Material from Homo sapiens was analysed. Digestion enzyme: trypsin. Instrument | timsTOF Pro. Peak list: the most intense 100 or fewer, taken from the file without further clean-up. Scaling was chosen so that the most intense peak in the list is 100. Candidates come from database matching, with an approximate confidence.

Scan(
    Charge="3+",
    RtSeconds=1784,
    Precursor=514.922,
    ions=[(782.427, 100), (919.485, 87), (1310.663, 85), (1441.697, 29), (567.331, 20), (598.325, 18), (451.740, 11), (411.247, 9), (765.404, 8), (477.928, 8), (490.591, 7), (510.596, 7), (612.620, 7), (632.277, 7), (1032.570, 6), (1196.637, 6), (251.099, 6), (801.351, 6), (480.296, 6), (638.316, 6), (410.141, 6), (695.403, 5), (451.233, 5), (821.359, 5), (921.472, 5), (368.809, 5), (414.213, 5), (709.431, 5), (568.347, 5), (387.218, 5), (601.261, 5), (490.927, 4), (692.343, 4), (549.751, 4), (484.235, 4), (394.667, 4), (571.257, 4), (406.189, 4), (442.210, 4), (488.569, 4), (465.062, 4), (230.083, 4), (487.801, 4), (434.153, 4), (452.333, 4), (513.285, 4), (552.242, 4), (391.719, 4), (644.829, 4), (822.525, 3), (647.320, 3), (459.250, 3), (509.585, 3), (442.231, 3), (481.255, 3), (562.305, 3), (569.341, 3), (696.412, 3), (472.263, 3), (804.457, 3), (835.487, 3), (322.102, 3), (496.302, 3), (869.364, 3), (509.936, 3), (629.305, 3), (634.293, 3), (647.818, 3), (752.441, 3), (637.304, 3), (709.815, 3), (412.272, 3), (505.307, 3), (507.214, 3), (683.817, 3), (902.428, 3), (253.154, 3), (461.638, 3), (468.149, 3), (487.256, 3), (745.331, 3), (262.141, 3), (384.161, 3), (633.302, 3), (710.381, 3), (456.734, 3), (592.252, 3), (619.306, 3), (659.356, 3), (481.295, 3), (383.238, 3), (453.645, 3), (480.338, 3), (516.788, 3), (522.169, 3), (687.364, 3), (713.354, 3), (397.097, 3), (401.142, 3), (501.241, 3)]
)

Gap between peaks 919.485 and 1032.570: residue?
That is a gap of 113.085, so it matches leucine or isoleucine (L/I) (residue mass 113.084).

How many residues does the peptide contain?
13 amino acid residues.

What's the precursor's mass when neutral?
The m/z less the proton mass (1.00728), all multiplied by 3, is 1541.744 Da.

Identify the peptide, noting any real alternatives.
1) TMDYLHSQGVVHR (prob. 99%)

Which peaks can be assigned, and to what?
y7 at 782.427 | y8 at 919.485 | y11 at 1310.663 | y12 at 1441.697 | y5 at 567.331 | y10 2+ at 598.325 | y8-NH3 2+ at 451.740 | y3 at 411.247 | y7-NH3 at 765.404 | y9 at 1032.570 | MDY internal at 410.141 | y6 at 695.403 | YLH internal at 414.213 | y7 2+ at 391.719 | y11-NH3 2+ at 647.320 | y6 M+1 at 696.412 | y11-NH3 2+ M+1 at 647.818 | y9 2+ at 516.788